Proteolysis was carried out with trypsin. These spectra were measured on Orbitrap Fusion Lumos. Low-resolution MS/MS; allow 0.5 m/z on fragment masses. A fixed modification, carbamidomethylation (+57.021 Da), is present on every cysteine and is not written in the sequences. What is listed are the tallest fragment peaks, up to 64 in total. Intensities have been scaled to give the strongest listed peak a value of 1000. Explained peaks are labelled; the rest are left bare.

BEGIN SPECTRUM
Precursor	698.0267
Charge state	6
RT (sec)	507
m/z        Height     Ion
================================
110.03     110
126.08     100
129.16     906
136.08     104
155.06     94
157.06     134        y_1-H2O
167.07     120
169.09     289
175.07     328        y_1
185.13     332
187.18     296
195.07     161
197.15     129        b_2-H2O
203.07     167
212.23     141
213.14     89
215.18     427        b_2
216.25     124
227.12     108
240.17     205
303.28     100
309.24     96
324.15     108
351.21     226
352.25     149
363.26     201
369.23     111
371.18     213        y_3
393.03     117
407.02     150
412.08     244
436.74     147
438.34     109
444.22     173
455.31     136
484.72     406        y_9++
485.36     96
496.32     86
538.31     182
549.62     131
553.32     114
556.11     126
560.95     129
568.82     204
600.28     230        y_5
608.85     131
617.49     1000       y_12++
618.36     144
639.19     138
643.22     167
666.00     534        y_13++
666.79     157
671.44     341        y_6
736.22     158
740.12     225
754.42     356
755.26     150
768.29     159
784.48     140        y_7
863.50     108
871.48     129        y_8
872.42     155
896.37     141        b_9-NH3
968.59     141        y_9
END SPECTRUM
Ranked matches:
1) VDSDSSKPPETLTDPPGVCQEKVEEKPPPAPSIATKPVR | fairly confident, 90%
Precursor mass error: +0.3 ppm
Share of listed intensity explained: 33%
Backbone bonds with an ion: 10 of 38
Residues the ladder does not order: V1-D2, S3-K26, P28-A30, T35-K36, P37-V38